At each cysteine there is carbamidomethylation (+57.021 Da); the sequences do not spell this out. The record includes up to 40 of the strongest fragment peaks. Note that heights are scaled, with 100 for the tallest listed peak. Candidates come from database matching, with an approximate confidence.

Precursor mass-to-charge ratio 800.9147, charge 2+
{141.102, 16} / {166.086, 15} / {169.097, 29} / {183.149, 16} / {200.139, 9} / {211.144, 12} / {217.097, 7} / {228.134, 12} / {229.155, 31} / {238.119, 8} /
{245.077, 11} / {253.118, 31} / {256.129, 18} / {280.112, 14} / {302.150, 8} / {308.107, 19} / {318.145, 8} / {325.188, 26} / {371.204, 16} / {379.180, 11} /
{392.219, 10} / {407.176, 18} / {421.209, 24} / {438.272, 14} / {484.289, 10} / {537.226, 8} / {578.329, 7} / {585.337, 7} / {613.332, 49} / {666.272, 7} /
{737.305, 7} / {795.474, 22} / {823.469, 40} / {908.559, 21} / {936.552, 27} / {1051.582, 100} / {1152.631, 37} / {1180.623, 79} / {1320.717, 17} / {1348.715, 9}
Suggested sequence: RVDIEPIIDEPASF [99%]
PTMs: none; Calculated monoisotopic mass: 1599.8144 Da; Error: +0.3 ppm; Backbone bonds with an ion: 9 of 13; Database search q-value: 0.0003; From protein: Amyloid-beta-like protein (apl-1, Q10651); Protein positions: 587-600; Measured neutral mass: 1599.815 Da; Residues the ladder does not order: R1-D3, P6-I7, P11-A12
Fragment matches:
y1+	166.086
y2+	253.118
y4+	421.209
b3+	371.204
b4+	484.289
b5+	613.332
b7+	823.469
b8+	936.552
b9+	1051.582
b10+	1180.623
b12+	1348.715
a5+	585.337
a7+	795.474
a8+	908.559
a10+	1152.631
a12+	1320.717
internal-PA-CO	141.102
internal-PA	169.097
internal-PI-CO	183.149
internal-PI	211.144
internal-PAS-H2O	238.119
internal-DE	245.077
internal-PAS	256.129

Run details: Sampled organism(s): Caenorhabditis elegans. Sample details: strain: syp-4::ha(ie29); gfp::cosa-1(meIs8); genotype: HA-tagged SYP-4, GFP-tagged COSA-1; material: meiotic nuclei from germline; time: young adult (48 hours after L1); medium: peptone-enriched nematode growth medium with E. coli OP50; treatment: bait: anti-HA antibody (SYP-4::HA); extract: anti-HA immunoprecipitation, in-gel digestion. Enzyme used for proteolysis: chymotrypsin.